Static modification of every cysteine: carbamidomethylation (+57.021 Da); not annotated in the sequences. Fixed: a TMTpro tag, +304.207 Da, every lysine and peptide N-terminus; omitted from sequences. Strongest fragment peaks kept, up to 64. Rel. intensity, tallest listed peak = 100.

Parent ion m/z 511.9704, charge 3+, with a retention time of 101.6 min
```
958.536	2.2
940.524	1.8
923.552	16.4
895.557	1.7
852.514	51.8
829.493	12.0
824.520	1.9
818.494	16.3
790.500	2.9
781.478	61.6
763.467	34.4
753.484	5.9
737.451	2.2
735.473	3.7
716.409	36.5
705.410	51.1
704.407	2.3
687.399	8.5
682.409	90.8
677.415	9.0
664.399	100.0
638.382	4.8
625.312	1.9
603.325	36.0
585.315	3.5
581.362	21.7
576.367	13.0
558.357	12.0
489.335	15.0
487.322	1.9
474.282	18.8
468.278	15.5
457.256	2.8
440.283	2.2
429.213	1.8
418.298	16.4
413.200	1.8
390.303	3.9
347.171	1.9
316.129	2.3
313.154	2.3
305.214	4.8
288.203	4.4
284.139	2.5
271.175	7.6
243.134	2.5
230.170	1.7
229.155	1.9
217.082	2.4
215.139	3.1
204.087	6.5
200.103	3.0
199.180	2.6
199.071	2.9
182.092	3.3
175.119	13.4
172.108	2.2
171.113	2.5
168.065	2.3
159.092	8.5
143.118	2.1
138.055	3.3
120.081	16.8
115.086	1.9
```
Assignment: LASELLEWIR
P(correct): 0.99
Chemical formula: C65[13C]7H117N15[15N]2O19; Mass error: +0.4 ppm; Observed mass: 1532.889 Da; Order not fixed by the main ion series: none
Ions assigned: y1 175.12 | y2 288.20 | y3 474.28 | y4 603.33 | y5 716.41 | y6 829.49 | y7 958.54 | b1 418.30 | b2 489.34 | b3 576.37 | b4 705.41 | b5 818.49 | y2-NH3 271.18 | y3-NH3 457.26 | y4-H2O 585.32 | y7-H2O 940.52 | b3-H2O 558.36 | b4-H2O 687.40 | a1 390.30 | a4 677.42 | a5 790.50 | int(LEW) 429.21 | immonium W 159.09 | cleaved tag 305.21

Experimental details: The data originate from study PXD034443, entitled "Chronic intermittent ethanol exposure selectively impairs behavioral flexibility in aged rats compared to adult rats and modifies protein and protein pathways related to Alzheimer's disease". The analysed material came from Rattus norvegicus. Experimental condition: material: hippocampus; time: young adult (8 weeks old at start); tmt mix: ethanol gavage and water gavage rats; fraction: 14. Digestion protease: trypsin. Instrument used: Q Exactive HF.